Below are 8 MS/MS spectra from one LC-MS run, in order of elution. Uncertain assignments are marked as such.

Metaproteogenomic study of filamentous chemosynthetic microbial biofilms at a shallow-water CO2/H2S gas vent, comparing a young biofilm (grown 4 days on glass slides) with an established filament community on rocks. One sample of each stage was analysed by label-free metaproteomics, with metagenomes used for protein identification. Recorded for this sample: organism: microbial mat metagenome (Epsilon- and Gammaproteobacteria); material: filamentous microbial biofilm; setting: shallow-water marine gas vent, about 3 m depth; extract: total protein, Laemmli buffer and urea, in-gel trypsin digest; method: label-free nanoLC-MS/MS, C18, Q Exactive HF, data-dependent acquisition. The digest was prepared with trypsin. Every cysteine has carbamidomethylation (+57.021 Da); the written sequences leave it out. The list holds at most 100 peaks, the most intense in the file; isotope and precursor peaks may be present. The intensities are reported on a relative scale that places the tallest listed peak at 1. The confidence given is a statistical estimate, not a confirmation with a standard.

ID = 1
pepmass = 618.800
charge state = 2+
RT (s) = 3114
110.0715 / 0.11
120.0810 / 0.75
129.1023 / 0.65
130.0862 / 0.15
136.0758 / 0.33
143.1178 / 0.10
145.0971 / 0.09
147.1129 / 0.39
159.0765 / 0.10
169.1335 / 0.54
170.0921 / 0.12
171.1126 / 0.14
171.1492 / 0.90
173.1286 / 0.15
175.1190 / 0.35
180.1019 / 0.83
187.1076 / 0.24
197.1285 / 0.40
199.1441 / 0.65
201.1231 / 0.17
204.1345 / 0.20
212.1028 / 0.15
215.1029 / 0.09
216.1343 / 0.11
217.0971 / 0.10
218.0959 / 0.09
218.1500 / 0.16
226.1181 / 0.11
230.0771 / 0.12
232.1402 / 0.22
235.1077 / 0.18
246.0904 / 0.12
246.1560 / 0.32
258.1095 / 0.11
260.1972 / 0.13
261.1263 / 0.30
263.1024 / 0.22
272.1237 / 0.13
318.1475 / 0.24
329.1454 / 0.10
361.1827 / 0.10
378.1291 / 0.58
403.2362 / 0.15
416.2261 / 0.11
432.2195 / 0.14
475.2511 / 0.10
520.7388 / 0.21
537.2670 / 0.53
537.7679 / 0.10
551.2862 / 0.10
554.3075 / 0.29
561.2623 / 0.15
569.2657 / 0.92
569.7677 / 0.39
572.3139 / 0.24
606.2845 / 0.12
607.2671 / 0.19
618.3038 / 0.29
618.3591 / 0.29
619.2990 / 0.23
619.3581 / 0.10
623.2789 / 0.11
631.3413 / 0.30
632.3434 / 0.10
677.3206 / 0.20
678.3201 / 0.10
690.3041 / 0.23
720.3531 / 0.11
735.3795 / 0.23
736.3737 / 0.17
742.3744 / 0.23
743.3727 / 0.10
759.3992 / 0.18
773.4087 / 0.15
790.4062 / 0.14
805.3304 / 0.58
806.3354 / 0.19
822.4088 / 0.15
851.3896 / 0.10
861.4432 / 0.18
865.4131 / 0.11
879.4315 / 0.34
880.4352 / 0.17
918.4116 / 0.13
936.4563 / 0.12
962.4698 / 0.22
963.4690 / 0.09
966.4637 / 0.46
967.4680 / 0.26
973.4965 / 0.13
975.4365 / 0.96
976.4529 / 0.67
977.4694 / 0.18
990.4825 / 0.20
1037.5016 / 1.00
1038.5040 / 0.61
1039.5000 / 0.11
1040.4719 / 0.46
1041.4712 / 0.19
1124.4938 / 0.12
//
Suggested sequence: FDDVQGVQEAK picked at isotope +1 (0.99)
Molecular formula: C53H82N14O20 | Bonds covered: 7 of 10
Peak labels: 120.0810: imm. F | 129.1023: y1-H2O | 378.1291: b3 | 147.1129: y1 | 631.3413: y6 | 742.3744: y7-NH3 | 263.1024: b2 | 235.1077: a2 | 759.3992: y7 | 201.1231: y2-NH3 | 218.1500: y2 | 130.0862: y1-NH3 | 973.4965: y9 | 743.3727: y7-NH3 isotope | 632.3434: y6 isotope | 475.2511: y4

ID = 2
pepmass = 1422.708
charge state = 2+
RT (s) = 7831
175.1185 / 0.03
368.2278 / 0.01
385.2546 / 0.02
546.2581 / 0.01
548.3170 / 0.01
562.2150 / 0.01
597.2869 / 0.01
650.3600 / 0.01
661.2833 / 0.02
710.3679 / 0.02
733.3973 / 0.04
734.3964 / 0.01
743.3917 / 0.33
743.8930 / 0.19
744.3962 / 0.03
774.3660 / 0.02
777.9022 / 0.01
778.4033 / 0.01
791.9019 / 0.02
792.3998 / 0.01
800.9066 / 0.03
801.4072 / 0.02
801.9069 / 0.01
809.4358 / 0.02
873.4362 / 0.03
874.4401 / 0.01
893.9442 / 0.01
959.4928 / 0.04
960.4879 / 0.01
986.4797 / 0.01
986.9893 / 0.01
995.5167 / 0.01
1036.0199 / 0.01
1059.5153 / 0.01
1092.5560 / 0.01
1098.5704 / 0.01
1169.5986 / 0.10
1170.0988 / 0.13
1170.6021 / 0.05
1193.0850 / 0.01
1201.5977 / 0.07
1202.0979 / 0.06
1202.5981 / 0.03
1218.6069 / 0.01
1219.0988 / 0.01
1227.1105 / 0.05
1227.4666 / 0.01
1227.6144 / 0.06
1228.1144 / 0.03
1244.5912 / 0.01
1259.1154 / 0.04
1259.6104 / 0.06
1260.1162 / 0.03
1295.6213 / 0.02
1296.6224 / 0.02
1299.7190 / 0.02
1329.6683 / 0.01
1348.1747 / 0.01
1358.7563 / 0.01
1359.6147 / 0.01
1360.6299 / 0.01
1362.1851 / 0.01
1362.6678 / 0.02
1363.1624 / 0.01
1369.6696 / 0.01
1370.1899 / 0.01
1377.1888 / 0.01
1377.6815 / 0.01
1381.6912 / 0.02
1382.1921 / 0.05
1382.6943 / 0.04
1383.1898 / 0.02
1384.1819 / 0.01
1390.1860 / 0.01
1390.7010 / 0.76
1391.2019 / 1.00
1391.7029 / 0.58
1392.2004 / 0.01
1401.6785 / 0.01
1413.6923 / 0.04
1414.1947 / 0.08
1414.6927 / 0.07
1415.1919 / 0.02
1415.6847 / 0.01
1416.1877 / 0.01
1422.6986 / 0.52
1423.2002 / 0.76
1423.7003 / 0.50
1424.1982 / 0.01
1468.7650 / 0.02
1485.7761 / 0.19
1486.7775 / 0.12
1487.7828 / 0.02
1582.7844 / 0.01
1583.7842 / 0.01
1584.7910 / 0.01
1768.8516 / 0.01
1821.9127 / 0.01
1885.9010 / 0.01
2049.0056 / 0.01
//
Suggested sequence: VLDDAM(ox)IVWGQN(deam)GEALRPEQGYPIR (0.99)
Molecular formula: C125H194N34O40S | Bonds covered: 14 of 24
Peak labels: 1391.2019: p-CH4SO²⁺ isotope | 1423.2002: p²⁺ isotope | 1390.7010: p-CH4SO²⁺ | 1391.7029: p-CH4SO²⁺ 2nd isotope | 1422.6986: p²⁺ | 1423.7003: p²⁺ 2nd isotope | 743.3917: y13²⁺ | 1485.7761: y13 | 743.8930: y13²⁺ isotope | 1170.0988: y21-CH4SO²⁺ isotope | 1486.7775: y13 isotope | 1169.5986: y21-CH4SO²⁺ | 1414.1947: p-H2O²⁺ isotope | 1201.5977: y21²⁺ | 1414.6927: p-H2O²⁺ 2nd isotope | 1227.6144: y22-CH4SO²⁺ isotope | 1202.0979: y21²⁺ isotope | 1259.6104: y22²⁺ isotope | 1170.6021: y21-CH4SO²⁺ 2nd isotope | 1227.1105: y22-CH4SO²⁺ | 733.3973: y6 | 1413.6923: p-H2O²⁺ | 959.4928: y8 | 1259.1154: y22²⁺ | 744.3962: y13²⁺ 2nd isotope | 1260.1162: y22²⁺ 2nd isotope | 175.1185: y1 | 1202.5981: y21²⁺ 2nd isotope | 873.4362: b8 | 800.9066: y14²⁺ | 1228.1144: y22-CH4SO²⁺ 2nd isotope | 1415.1919: p-H2O²⁺ 3rd isotope | 1487.7828: y13 2nd isotope | 661.2833: b6 | 809.4358: b8-CH4SO | 1295.6213: b12-CH4SO | 385.2546: y3 | 1299.7190: y11 | 791.9019: y14-H2O²⁺ | 710.3679: b7-CH4SO | 1296.6224: b12-CH4SO isotope | 801.4072: y14²⁺ isotope | 774.3660: b7 | 1059.5153: b9 | 734.3964: y6 isotope | 1359.6147: b12 | 597.2869: b6-CH4SO | 960.4879: y8 isotope | 1360.6299: b12 isotope | 1392.2004: p-CH4SO²⁺ 3rd isotope | 1583.7842: y14-NH3 | 1036.0199: y18²⁺ | 874.4401: b8 isotope | 1193.0850: y21-NH3²⁺ | 368.2278: y3-NH3 | 1768.8516: y16-NH3 | 1424.1982: p²⁺ 3rd isotope | 792.3998: y14-H2O²⁺ isotope | 1584.7910: y14-NH3 isotope | 986.4797: y17²⁺ | 1821.9127: b17-CH4SO | 801.9069: y14²⁺ 2nd isotope | 995.5167: b9-CH4SO | 548.3170: y4 | 1092.5560: y19²⁺ | 1244.5912: b11 | 1885.9010: b17 | 1098.5704: y9-NH3 | 1582.7844: y14-H2O

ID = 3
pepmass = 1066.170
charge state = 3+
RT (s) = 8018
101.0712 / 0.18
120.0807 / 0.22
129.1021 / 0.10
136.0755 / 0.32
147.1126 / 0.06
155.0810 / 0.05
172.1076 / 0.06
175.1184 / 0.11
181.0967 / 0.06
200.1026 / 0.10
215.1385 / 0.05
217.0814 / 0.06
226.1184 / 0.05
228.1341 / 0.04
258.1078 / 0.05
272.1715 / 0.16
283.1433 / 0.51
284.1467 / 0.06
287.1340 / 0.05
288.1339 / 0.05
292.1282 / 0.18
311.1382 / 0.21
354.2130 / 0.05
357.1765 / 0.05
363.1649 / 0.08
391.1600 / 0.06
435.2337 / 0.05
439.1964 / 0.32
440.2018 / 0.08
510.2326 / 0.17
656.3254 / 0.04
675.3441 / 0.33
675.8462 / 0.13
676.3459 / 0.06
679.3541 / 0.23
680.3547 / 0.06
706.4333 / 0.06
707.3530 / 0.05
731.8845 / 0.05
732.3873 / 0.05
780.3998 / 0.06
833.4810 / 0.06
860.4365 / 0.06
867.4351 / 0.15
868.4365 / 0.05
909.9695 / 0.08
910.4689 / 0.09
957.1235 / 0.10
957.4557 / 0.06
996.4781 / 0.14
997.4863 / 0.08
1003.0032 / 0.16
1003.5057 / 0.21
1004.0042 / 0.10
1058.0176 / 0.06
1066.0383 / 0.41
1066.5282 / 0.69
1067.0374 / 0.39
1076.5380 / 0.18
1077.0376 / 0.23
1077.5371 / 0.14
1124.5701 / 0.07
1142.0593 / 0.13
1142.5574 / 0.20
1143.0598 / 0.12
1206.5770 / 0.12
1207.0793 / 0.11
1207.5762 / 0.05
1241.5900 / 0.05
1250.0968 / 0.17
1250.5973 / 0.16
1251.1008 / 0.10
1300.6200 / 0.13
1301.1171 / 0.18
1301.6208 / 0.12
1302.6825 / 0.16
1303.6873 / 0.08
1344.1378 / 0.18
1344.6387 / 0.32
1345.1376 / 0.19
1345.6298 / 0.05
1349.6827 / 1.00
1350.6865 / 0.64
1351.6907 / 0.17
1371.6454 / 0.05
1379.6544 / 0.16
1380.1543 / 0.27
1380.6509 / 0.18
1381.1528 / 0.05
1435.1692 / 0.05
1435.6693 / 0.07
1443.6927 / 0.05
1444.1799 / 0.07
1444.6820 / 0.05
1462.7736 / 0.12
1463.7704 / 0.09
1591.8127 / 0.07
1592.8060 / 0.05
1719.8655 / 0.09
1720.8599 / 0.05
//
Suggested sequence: FYQASTSEMFGEVQAIPQVESTPFYPRS (0.85)
Molecular formula: C145H210N34O46S | Bonds covered: 13 of 27
Peak labels: 283.1433: a2 | 439.1964: b3 | 136.0755: imm. Y | 1344.6387: y24²⁺ isotope | 1380.1543: y25²⁺ isotope | 1077.0376: y19²⁺ isotope | 120.0807: imm. F | 311.1382: b2 | 1003.5057: y18²⁺ isotope | 1142.5574: y20²⁺ isotope | 1345.1376: y24²⁺ 2nd isotope | 101.0712: imm. Q | 292.1282: internal YQ | 1344.1378: y24²⁺ | 1076.5380: y19²⁺ | 1301.1171: y23²⁺ isotope | 1380.6509: y25²⁺ 2nd isotope | 510.2326: b4 | 1250.0968: y22²⁺ | 1379.6544: y25²⁺ | 1250.5973: y22²⁺ isotope | 1003.0032: y18²⁺ | 867.4351: y7 | 1077.5371: y19²⁺ 2nd isotope | 1300.6200: y23²⁺ | 1142.0593: y20²⁺ | 1301.6208: y23²⁺ 2nd isotope | 1143.0598: y20²⁺ 2nd isotope | 1206.5770: y21²⁺ | 1207.0793: y21²⁺ isotope | 1251.1008: y22²⁺ 2nd isotope | 200.1026: internal QA | 1004.0042: y18²⁺ 2nd isotope | 1719.8655: y15 | 910.4689: y16²⁺ isotope | 440.2018: b3 isotope | 363.1649: internal YQA | 909.9695: y16²⁺ | 1591.8127: y14 | 1435.6693: y26-NH3²⁺ isotope | 284.1467: a2 isotope | 172.1076: internal QA-CO | 860.4365: y15²⁺ | 217.0814: internal SE | 1345.6298: y24²⁺ 3rd isotope | 1592.8060: y14 isotope | 1207.5762: y21²⁺ 2nd isotope | 868.4365: y7 isotope | 1241.5900: y22-NH3²⁺ | 1443.6927: y26²⁺ | 1381.1528: y25²⁺ 3rd isotope | 1435.1692: y26-NH3²⁺ | 1720.8599: y15 isotope | 226.1184: internal PQ | 357.1765: internal EVQ | 287.1340: internal QAS | 228.1341: internal VQ

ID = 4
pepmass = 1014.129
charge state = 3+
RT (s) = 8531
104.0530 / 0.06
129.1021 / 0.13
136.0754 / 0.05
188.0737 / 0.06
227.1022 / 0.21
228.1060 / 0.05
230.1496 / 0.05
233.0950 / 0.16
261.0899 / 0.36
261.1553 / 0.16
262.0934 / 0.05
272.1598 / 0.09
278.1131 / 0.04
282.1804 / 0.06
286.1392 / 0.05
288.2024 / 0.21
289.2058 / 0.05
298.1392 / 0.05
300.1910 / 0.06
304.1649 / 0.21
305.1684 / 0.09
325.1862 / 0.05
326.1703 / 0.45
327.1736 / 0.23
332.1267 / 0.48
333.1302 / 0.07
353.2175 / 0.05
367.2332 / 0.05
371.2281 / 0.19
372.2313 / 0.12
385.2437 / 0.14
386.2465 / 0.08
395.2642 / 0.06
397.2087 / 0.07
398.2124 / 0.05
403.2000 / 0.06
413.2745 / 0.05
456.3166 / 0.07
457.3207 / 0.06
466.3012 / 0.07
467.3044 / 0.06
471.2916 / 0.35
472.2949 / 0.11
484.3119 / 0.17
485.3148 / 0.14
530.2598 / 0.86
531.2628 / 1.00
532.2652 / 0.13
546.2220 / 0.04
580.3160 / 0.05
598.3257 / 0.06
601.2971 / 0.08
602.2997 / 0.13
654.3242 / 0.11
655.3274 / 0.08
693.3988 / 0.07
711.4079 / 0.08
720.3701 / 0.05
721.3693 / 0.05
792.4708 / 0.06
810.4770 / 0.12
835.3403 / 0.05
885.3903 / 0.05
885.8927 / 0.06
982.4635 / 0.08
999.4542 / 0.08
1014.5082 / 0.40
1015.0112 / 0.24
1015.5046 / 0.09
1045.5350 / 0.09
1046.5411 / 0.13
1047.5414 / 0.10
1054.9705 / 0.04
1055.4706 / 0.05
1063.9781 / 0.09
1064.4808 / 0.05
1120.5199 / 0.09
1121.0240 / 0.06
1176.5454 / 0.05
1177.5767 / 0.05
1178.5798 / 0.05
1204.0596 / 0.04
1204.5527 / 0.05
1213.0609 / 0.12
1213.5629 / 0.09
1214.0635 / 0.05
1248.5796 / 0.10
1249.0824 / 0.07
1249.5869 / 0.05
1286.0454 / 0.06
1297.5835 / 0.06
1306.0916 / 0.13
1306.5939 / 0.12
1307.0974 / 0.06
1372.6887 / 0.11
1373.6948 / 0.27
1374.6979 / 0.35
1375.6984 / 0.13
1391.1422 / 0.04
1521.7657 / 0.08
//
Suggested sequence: MEAVDAGQIEGGLPFDGSSIENWQPINK and a calcium ion in place of two protons (+37.947 Da), position not fixed by the fragments (0.40)
Peak labels: 332.1267: b3 | 261.0899: b2 | 471.2916: y4 | 233.0950: a2 | 261.1553: y2 | 129.1021: y1-H2O | 472.2949: y4 isotope | 1372.6887: y12 | 333.1302: b3 isotope | 104.0530: imm. M | 885.8927: y15²⁺ isotope | 286.1392: internal AVD | 325.1862: internal PIN | 885.3903: y15²⁺ | 262.0934: b2 isotope | 546.2220: b5

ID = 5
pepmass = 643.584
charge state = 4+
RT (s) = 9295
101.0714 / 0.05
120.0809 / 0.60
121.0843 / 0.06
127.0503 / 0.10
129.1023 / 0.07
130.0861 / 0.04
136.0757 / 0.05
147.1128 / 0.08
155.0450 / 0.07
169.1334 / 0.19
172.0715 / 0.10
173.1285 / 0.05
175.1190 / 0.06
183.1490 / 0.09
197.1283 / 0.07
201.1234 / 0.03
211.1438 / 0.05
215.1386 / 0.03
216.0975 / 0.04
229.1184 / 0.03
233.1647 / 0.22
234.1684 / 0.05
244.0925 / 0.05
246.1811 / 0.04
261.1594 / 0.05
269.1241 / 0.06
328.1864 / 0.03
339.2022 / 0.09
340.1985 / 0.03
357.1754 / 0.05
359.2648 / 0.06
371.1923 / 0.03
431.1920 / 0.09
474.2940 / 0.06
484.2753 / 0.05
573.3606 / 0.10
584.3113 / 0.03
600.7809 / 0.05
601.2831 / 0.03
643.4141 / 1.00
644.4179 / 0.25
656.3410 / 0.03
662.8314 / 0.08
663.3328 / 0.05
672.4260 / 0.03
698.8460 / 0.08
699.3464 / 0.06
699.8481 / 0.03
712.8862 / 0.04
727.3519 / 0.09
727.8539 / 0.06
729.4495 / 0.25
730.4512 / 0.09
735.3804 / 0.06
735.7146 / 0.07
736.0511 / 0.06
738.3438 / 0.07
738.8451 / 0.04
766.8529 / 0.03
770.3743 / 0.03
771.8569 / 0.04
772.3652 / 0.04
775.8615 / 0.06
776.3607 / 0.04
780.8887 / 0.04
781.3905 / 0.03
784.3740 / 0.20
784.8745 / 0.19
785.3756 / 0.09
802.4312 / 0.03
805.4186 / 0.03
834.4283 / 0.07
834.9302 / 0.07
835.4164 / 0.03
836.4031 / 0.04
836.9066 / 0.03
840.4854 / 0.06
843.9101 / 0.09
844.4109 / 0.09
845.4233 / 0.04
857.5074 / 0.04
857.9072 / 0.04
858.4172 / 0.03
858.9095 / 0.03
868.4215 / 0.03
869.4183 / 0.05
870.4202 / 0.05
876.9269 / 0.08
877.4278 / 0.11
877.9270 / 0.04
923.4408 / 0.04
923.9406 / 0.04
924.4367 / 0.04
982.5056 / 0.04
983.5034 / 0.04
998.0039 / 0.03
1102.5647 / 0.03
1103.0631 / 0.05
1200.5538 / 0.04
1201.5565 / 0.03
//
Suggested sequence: GNPVPIQLPIGAEENFQGVVDLVK, carrying a calcium ion in place of two protons (+37.947 Da) at an undetermined site (0.90)
Peak labels: 120.0809: imm. F | 729.4495: y7 | 877.4278: y16²⁺ isotope | 172.0715: b2 | 573.3606: y5 | 339.2022: internal PIQ | 730.4512: y7 isotope | 147.1128: y1 | 876.9269: y16²⁺ | 129.1023: y1-H2O | 155.0450: b2-NH3 | 121.0843: imm. F isotope | 269.1241: b3 | 840.4854: y8-NH3 | 474.2940: y4 | 359.2648: y3 | 1103.0631: y20²⁺ isotope | 101.0714: imm. Q | 877.9270: y16²⁺ 2nd isotope | 772.3652: y14²⁺ isotope | 130.0861: y1-NH3 | 246.1811: y2 | 771.8569: y14²⁺ | 857.5074: y8 | 328.1864: internal VDL | 371.1923: internal GVVD | 1102.5647: y20²⁺ | 672.4260: y6 | 868.4215: y16-NH3²⁺

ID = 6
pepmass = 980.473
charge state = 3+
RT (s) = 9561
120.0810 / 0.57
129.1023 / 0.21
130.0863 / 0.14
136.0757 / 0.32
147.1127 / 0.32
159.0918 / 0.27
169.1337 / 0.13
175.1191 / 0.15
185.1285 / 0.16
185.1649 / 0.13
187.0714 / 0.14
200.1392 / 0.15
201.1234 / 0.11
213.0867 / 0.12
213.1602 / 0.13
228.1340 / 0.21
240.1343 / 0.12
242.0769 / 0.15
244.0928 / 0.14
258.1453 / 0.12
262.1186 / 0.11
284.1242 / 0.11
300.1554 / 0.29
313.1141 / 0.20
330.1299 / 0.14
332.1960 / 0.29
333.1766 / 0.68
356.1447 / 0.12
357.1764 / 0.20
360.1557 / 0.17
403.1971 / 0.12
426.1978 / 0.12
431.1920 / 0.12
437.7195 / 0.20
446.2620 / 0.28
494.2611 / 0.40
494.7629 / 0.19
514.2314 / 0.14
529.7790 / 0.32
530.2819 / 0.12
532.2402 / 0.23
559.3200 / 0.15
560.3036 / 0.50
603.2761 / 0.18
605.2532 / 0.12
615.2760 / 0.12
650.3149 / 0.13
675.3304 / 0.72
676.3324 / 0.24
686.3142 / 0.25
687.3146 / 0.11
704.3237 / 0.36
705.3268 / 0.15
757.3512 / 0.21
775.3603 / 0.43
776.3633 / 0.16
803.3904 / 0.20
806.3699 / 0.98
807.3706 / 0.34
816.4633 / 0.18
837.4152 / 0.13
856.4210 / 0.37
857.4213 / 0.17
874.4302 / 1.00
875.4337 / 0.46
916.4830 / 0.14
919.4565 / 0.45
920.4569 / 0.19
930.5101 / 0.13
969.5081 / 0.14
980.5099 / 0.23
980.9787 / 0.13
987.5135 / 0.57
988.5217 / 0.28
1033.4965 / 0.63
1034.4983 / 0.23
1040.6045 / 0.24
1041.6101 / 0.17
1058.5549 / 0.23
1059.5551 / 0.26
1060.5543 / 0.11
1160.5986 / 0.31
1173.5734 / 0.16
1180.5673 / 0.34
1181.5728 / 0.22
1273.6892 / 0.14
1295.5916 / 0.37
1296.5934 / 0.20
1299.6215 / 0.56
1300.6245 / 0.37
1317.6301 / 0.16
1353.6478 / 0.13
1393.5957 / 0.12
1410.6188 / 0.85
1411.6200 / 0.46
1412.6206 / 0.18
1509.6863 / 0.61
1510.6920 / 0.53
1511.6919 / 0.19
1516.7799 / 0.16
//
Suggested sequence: PDFTATAVLADGQIVEDFNLM(ox)DNLGEK (0.98)
Molecular formula: C128H199N31O46S | Bonds covered: 12 of 26
Peak labels: 675.3304: y6 | 333.1766: y3 | 987.5135: b10 | 120.0810: imm. F | 560.3036: y5 | 704.3237: b7 | 147.1127: y1 | 300.1554: internal LAD | 446.2620: y4 | 988.5217: b10 isotope | 686.3142: b7-H2O | 676.3324: a7 | 532.2402: b5 | 129.1023: y1-H2O | 803.3904: b8 | 357.1764: internal LADG | 360.1557: b3 | 705.3268: b7 isotope | 916.4830: b9 | 969.5081: b10-H2O | 130.0863: y1-NH3 | 514.2314: b5-H2O | 244.0928: internal ADG | 615.2760: b6-H2O | 258.1453: y2-H2O | 213.0867: b2 | 687.3146: b7-H2O isotope

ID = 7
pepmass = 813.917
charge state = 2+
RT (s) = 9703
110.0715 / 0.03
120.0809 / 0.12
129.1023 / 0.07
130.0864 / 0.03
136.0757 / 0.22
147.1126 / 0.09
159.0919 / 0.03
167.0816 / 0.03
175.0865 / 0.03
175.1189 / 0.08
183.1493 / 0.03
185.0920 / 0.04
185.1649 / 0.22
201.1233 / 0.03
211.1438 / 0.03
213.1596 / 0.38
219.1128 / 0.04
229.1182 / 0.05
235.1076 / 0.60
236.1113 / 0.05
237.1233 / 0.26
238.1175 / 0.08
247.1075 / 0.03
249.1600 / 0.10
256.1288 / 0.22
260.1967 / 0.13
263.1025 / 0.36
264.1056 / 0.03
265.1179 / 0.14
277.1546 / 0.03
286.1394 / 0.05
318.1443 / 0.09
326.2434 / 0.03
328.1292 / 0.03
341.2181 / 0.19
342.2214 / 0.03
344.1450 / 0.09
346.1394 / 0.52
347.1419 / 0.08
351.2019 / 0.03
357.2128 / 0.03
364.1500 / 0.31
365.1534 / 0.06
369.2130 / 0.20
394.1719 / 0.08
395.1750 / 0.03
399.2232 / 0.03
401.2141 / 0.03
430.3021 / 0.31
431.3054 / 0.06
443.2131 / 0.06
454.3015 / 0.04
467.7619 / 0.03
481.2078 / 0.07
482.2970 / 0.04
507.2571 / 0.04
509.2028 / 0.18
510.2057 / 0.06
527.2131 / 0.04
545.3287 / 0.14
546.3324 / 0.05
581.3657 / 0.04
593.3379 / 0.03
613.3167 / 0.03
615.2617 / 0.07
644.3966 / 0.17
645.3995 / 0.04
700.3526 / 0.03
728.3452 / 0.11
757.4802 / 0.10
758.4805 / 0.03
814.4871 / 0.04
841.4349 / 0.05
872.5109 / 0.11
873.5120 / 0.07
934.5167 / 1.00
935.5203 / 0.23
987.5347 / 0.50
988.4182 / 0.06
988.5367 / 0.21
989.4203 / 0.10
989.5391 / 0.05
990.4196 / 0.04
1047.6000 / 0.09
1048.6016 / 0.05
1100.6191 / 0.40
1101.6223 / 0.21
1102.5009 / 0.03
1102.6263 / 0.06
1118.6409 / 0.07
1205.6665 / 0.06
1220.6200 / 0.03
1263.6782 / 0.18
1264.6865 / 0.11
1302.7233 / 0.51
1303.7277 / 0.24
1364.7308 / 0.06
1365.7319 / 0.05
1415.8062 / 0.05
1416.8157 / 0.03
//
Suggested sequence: unknown

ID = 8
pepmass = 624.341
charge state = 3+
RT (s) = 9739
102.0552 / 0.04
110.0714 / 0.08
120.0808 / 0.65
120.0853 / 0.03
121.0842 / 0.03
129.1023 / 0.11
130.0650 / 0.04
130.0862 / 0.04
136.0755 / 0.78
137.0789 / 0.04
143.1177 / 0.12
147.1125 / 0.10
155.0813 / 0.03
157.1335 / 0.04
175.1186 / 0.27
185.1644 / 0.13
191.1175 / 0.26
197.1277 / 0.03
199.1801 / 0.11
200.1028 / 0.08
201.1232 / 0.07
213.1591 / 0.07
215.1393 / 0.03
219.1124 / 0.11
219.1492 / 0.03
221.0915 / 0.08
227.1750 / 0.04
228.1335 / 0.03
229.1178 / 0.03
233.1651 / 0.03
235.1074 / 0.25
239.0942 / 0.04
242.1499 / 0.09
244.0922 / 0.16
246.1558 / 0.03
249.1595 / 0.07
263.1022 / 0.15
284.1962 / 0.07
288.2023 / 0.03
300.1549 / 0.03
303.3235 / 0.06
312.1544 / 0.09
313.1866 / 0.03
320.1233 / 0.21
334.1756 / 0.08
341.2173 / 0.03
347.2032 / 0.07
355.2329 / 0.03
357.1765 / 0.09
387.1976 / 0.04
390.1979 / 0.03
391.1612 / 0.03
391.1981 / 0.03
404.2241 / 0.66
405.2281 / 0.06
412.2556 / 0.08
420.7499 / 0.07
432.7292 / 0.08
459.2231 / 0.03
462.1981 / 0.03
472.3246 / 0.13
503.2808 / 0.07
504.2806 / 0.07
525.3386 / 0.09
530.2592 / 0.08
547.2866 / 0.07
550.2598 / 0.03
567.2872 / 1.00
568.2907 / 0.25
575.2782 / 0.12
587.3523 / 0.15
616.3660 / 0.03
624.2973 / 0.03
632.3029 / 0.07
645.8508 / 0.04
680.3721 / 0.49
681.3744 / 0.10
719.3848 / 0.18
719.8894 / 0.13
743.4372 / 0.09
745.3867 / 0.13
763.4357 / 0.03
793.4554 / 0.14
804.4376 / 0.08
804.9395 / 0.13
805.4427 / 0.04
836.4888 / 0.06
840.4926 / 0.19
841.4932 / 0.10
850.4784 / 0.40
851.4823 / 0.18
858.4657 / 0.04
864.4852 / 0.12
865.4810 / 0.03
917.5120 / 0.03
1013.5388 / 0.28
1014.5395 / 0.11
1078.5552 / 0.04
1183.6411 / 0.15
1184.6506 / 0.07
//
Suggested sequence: no reliable match